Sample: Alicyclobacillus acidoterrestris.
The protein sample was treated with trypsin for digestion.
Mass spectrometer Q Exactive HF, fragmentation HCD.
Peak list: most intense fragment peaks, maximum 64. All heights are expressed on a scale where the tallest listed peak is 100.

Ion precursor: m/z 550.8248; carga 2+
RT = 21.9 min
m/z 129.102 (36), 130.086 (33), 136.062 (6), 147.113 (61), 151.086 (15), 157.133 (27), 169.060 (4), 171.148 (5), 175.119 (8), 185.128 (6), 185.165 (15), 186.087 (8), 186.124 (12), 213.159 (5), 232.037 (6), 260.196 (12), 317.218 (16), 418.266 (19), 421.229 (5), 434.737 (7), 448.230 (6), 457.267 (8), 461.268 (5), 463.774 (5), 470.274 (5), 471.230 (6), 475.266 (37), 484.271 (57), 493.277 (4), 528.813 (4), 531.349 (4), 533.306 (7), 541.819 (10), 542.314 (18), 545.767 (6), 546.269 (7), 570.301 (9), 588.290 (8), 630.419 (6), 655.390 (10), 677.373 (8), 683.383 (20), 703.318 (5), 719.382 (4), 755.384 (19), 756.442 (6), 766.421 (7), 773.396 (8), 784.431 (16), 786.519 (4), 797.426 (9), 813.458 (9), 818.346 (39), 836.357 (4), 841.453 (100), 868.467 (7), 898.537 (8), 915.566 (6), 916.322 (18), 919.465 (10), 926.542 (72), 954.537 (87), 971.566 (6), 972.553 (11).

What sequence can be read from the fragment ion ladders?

A precursor at m/z 550.8248 with charge 2+ means a neutral mass of 1099.635 Da.

y ladder, starting at 19.018 for water plus a proton, read from the C-terminus:
y1 147.113: +128.095 = K
y2 260.196: +113.083 = L/I
y3 317.218: +57.022 = G
y4 418.266: +101.048 = T
y5 531.349: +113.083 = L/I
y6 630.419: +99.070 = V
y7 786.519: +156.100 = R
y8 915.566: +129.047 = E
Spacing between the final y ion and MH+: 185.08 = a gap that could be A + N, or G + Q

b series, N-terminal end first, starting from the mass of a proton (1.007):
b2 186.087: +185.080 = a gap that could be A + N, or G + Q
b4 471.230: +285.143 = a gap that could be E + R, or V + W
b5 570.301: +99.071 = V
b6 683.383: +113.082 = L/I
b7 784.431: +101.048 = T
b8 841.453: +57.022 = G
b9 954.537: +113.084 = L/I
Between the last b ion and the whole peptide (MH+ - H2O): 128.09 = K

The steps fix <185.080>ERVLTGLK, where a mass stands for residues that they leave open. Mass does not tell L from I, so L stands for either.

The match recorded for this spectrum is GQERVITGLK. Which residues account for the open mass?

185.080: GQ, 185.080 by calculation
Peptide mass: 1099.635 Da (calculated).

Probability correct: 99%
Interpreted peaks: 129.102: y1-18, 130.086: y1-17, 147.113: y1, 169.060: b2-17, 185.165: internal-VI-28, 186.087: b2, 213.159: internal-VI, 260.196: y2, 317.218: y3, 418.266: y4, 421.229: b8(2+), 471.230: b4, 531.349: y5, 541.819: p-18(2+), 542.314: p-17(2+), 570.301: b5, 630.419: y6, 655.390: a6, 683.383: b6, 766.421: b7-18, 784.431: b7, 786.519: y7, 813.458: a8, 841.453: b8, 898.537: y8-17, 915.566: y8, 926.542: a9, 954.537: b9